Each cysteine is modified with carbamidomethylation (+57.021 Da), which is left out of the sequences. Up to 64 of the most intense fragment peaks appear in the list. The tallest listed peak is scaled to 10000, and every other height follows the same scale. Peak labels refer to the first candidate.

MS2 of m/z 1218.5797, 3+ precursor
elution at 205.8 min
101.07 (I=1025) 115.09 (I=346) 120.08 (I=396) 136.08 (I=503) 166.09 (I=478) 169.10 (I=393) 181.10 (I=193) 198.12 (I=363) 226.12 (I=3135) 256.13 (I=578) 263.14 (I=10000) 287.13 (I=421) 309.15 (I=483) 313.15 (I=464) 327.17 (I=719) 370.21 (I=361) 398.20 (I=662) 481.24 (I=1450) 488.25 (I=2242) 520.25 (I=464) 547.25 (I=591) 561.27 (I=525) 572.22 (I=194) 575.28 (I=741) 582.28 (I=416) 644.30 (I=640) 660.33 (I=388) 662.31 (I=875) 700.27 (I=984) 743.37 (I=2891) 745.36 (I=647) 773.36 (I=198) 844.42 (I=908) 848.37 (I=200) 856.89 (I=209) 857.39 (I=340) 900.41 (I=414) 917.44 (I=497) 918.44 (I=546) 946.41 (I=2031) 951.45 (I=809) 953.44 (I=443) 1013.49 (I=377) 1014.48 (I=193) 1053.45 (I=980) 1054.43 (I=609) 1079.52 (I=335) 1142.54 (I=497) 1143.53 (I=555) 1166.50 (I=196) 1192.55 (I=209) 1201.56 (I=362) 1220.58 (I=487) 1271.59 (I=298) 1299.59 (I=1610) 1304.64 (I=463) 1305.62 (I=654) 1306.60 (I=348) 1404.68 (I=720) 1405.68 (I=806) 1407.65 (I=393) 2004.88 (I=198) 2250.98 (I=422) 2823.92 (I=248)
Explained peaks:
imm Q	101.07
imm F	120.08
imm Y	136.08
y(1)	166.09
internal PA	169.10
internal QP-28	198.12
internal QP	226.12
internal PAS	256.13
y(2)	263.14
internal TGQ	287.13
internal QPT-18	309.15
internal QPT	327.17
internal PTQA	398.20
internal PASPQ	481.24
y(4)	488.25
internal PYTGQ	547.25
internal PTQAY	561.27
internal PPDMM	572.22
y(5)	575.28
internal PTQAYT	662.31
internal PPDMMQ	700.27
y(7)	743.37
y(8)	844.42
b(8)	946.41
a(11)	1271.59
b(11)	1299.59
y(13)	1404.68
y(13) isotope	1405.68
Peptide: FVPPDMMQPQQPYTGQIYQPTQAYTPASPQPF
ID confidence: 0.90
Runners-up: none in contention
PTMs: none | Molecular formula: C168H241N39O49S2 | Calculated monoisotopic mass: 3652.7007 Da | Precursor error: +4.5 ppm | Matched intensity: 70% | Cleavages seen: 9 of 31 | Order taken from the database: F1-Q8, P9-Q11, P12-Q19, P20-Y24, P26-A27, P29-Q30

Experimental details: The biological source of the sample is Homo sapiens. Experimental condition: material: breast tumour tissue (FFPE) spiked with super-SILAC mix. Fragmentation: HCD.